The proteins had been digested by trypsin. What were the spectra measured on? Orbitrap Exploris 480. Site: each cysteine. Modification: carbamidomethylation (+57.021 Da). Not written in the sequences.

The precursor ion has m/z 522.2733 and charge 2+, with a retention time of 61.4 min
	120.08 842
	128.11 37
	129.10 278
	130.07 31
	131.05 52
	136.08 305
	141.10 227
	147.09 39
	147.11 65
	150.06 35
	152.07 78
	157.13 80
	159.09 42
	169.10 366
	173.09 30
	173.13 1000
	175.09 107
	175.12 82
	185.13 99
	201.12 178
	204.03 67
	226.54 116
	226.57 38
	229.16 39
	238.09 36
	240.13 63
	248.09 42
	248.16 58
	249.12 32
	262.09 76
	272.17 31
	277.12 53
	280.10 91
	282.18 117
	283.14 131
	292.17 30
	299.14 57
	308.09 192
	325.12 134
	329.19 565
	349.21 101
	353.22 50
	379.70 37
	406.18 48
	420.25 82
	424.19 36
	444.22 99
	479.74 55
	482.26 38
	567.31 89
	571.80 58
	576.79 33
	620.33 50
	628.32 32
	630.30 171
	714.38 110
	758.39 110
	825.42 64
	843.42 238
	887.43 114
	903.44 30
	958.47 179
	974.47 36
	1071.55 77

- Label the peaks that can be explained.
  {"y1": 147.11, "y2": 248.16, "y3": 349.21, "y4": 420.25, "y5": 567.31, "y6": 714.38, "y7": 843.42, "b2": 201.12, "y1-H2O": 129.10, "y7-H2O": 825.42, "a2": 173.13, "int. EFF-H2O": 406.18, "int. EFF": 424.19, "imm(F)": 120.08}

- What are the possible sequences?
  SIEFFATTK [high]

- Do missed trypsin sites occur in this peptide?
  Count: 0.

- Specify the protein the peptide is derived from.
  Pyruvate, phosphate dikinase (Ferpe_0884, H9UBV4), residues 846 to 854.

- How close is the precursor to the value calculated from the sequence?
  The expected m/z is 522.2740, making the error -1.4 ppm.

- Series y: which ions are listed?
  y1, y2, y3, y4, y5, y6 and y7.